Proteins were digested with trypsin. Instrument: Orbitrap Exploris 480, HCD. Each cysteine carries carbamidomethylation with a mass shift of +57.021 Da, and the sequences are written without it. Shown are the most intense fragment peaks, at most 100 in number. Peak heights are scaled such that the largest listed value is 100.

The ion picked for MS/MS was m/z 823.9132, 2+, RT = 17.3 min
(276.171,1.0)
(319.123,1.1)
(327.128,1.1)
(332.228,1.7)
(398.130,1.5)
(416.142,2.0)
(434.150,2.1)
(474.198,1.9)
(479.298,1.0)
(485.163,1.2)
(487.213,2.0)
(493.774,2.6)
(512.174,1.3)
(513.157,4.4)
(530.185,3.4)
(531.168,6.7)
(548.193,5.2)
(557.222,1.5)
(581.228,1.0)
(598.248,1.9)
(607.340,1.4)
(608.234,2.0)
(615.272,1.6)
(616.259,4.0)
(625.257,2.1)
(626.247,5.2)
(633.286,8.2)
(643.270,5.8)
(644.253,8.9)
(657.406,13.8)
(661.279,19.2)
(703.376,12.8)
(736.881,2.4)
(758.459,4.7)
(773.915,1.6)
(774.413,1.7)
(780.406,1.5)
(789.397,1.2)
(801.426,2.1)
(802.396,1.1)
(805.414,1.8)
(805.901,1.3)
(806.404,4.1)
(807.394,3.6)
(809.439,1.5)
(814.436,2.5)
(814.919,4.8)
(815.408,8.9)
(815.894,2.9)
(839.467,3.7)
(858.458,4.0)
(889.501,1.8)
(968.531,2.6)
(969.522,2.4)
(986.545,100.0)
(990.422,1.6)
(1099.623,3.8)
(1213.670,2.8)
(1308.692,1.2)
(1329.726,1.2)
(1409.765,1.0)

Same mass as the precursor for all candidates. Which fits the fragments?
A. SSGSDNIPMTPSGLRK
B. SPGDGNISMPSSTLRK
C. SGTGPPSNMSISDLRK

A

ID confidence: confident, 99%
Peaks accounted for: 319.123 b(4)+ | 416.142 b(5)-H2O+ | 434.150 b(5)+ | 493.774 y(9)++ | 530.185 b(6)-H2O+ | 531.168 b(6)-NH3+ | 548.193 b(6)+ | 607.340 y(11)++ | 633.286 a(7)+ | 643.270 b(7)-H2O+ | 644.253 b(7)-NH3+ | 657.406 y(6)+ | 661.279 b(7)+ | 736.881 y(14)++ | 758.459 y(7)+ | 780.406 y(15)++ | 814.919 parent-H2O++ | 815.408 parent-NH3++ | 889.501 y(8)+ | 968.531 y(9)-H2O+ | 969.522 y(9)-NH3+ | 986.545 y(9)+ | 990.422 b(10)+ | 1099.623 y(10)+ | 1213.670 y(11)+